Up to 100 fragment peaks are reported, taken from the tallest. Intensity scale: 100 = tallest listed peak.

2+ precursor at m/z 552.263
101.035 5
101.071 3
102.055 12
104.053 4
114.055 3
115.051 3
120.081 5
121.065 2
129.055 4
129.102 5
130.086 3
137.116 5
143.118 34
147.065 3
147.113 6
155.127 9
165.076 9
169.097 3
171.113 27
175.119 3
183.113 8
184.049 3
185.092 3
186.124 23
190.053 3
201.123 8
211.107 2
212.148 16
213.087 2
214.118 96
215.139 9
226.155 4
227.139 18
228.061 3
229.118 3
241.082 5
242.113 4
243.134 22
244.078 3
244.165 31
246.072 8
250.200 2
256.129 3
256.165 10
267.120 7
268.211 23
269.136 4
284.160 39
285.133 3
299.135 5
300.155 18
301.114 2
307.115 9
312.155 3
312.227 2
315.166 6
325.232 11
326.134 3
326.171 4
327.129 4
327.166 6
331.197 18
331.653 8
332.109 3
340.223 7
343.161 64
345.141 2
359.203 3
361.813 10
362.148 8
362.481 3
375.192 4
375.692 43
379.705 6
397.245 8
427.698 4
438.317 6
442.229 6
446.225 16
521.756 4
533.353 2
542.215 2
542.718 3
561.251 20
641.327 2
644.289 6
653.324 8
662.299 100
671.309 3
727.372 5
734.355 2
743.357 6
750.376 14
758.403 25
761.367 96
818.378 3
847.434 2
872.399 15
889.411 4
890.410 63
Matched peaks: 147.113 is y1; 244.165 is y2; 331.197 is y3; 446.225 is y4; 561.251 is y5; 662.299 is y6; 331.653 is y6²⁺; 761.367 is y7; 890.410 is y8; 101.035 is b1; 214.118 is b2; 343.161 is b3; 442.229 is b4; 129.102 is y1-H2O; 130.086 is y1-NH3; 226.155 is y2-H2O; 227.139 is y2-NH3; 644.289 is y6-H2O; 743.357 is y7-H2O; 872.399 is y8-H2O; 186.124 is a2; 315.166 is a3; 183.113 is int VT-H2O; 185.092 is int SP; 201.123 is int VT; 211.107 is int EV-H2O; 215.139 is int LE-CO; 229.118 is int EV; 243.134 is int LE; 332.109 is int TDD; 102.055 is immonium E
Plausible peptides:
1. (+43.01)-GLEVTDDSPK: 99%
Molecular formula: C45H74N12O20
Bonds covered: 9 of 9
Protein: Alanine--tRNA ligase, cytoplasmic (AARS1, P49588)
Taxon: Homo sapiens
Measured neutral mass: 1102.511 Da

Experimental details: organism=Homo sapiens. The proteins were cleaved with trypsin. Tandem mass spectra were obtained by HCD.